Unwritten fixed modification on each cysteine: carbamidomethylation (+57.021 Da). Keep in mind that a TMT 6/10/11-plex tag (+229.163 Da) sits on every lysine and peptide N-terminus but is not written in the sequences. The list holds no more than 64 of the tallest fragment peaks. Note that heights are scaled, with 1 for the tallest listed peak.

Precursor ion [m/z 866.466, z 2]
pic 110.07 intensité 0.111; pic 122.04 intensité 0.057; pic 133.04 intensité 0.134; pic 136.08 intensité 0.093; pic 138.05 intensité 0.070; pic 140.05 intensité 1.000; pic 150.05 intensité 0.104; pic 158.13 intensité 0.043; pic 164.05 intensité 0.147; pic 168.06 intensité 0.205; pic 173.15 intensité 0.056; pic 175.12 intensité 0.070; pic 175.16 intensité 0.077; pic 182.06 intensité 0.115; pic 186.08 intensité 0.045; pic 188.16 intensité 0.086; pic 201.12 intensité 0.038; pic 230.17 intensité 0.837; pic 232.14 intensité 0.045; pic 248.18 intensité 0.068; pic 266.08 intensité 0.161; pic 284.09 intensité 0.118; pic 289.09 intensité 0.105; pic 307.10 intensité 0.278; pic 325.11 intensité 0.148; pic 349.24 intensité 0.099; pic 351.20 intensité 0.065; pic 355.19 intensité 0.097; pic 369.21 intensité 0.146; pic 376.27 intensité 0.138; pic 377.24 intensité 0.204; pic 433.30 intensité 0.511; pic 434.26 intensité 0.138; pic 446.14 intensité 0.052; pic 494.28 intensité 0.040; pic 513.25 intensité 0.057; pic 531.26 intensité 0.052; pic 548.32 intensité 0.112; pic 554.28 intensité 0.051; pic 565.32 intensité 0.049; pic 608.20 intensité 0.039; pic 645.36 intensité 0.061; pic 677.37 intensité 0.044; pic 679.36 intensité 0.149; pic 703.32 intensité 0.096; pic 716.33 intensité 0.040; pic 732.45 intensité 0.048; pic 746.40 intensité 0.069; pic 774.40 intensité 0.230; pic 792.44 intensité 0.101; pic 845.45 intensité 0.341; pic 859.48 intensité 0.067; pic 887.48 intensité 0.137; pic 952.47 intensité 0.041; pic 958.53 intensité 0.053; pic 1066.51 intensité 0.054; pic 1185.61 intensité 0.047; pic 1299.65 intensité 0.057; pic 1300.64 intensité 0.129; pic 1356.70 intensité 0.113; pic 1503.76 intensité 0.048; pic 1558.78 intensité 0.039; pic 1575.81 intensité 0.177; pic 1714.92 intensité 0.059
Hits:
#1 FGPNELPAEDGK, probability 0.99
Taxon: Nematostella vectensis
Peak assignments:
pic 110.07 intensité 0.111 = ?; pic 122.04 intensité 0.057 = ?; pic 133.04 intensité 0.134 = ?; pic 136.08 intensité 0.093 = ?; pic 138.05 intensité 0.070 = ?; pic 140.05 intensité 1.000 = ?; pic 150.05 intensité 0.104 = ?; pic 158.13 intensité 0.043 = ?; pic 164.05 intensité 0.147 = ?; pic 168.06 intensité 0.205 = ?; pic 173.15 intensité 0.056 = ?; pic 175.12 intensité 0.070 = ?; pic 175.16 intensité 0.077 = ?; pic 182.06 intensité 0.115 = ?; pic 186.08 intensité 0.045 = ?; pic 188.16 intensité 0.086 = ?; pic 201.12 intensité 0.038 = ?; pic 230.17 intensité 0.837 = intact tag; pic 232.14 intensité 0.045 = ?; pic 248.18 intensité 0.068 = ?; pic 266.08 intensité 0.161 = ?; pic 284.09 intensité 0.118 = ?; pic 289.09 intensité 0.105 = ?; pic 307.10 intensité 0.278 = ?; pic 325.11 intensité 0.148 = ?; pic 349.24 intensité 0.099 = a1; pic 351.20 intensité 0.065 = ?; pic 355.19 intensité 0.097 = ?; pic 369.21 intensité 0.146 = ?; pic 376.27 intensité 0.138 = y1; pic 377.24 intensité 0.204 = b1; pic 433.30 intensité 0.511 = y2; pic 434.26 intensité 0.138 = b2; pic 446.14 intensité 0.052 = ?; pic 494.28 intensité 0.040 = ?; pic 513.25 intensité 0.057 = ?; pic 531.26 intensité 0.052 = ?; pic 548.32 intensité 0.112 = y3; pic 554.28 intensité 0.051 = ?; pic 565.32 intensité 0.049 = ?; pic 608.20 intensité 0.039 = ?; pic 645.36 intensité 0.061 = b4; pic 677.37 intensité 0.044 = y4; pic 679.36 intensité 0.149 = ?; pic 703.32 intensité 0.096 = ?; pic 716.33 intensité 0.040 = ?; pic 732.45 intensité 0.048 = ?; pic 746.40 intensité 0.069 = a5; pic 774.40 intensité 0.230 = b5; pic 792.44 intensité 0.101 = ?; pic 845.45 intensité 0.341 = y6; pic 859.48 intensité 0.067 = a6; pic 887.48 intensité 0.137 = b6; pic 952.47 intensité 0.041 = ?; pic 958.53 intensité 0.053 = y7; pic 1066.51 intensité 0.054 = ?; pic 1185.61 intensité 0.047 = ?; pic 1299.65 intensité 0.057 = ?; pic 1300.64 intensité 0.129 = ?; pic 1356.70 intensité 0.113 = ?; pic 1503.76 intensité 0.048 = ?; pic 1558.78 intensité 0.039 = ?; pic 1575.81 intensité 0.177 = ?; pic 1714.92 intensité 0.059 = ?

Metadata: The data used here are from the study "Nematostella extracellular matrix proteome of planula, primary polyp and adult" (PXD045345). The sample was taken from Nematostella vectensis. Conditions of this sample: material: decellularized mesoglea (extracellular matrix). Digested with trypsin. Instrument used: Q Exactive.